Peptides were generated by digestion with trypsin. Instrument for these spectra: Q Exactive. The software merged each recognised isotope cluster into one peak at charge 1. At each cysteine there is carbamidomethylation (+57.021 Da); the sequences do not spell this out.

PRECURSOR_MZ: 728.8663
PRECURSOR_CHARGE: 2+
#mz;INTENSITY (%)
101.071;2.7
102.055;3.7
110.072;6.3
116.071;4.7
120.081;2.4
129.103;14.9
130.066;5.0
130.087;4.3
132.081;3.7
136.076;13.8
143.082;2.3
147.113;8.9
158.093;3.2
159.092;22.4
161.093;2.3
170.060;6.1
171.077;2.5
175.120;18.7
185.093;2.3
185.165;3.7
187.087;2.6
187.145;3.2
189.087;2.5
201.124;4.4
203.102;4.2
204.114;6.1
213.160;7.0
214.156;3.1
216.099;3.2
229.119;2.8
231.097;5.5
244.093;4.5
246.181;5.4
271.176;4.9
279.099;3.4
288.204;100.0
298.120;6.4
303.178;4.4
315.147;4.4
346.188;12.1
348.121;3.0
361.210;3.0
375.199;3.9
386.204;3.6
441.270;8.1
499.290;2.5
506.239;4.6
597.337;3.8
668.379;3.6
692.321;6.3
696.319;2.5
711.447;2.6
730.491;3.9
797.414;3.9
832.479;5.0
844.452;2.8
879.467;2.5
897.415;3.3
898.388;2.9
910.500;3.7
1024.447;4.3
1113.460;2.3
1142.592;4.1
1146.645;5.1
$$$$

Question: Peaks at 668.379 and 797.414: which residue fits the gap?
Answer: The peaks are 129.035 apart, matching glutamate (E) with residue mass 129.043.

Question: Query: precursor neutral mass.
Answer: By the relation M = (m/z − 1.00728) × 2, M is 1455.718 Da.

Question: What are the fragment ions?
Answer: immonium Q = 101.071, immonium E = 102.055, immonium H = 110.072, y1-H2O = 129.103, y1-NH3 = 130.087, y1 = 147.113, immonium W = 159.092, y2 = 246.181, b2-NH3 = 298.120, b2 = 315.147, y3 = 361.210, y5 = 597.337, y6 = 668.379, y7 = 797.414, y8 = 910.500, y10 = 1142.592

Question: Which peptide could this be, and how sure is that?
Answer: {"WQTMIEAHVDVK": "99%"}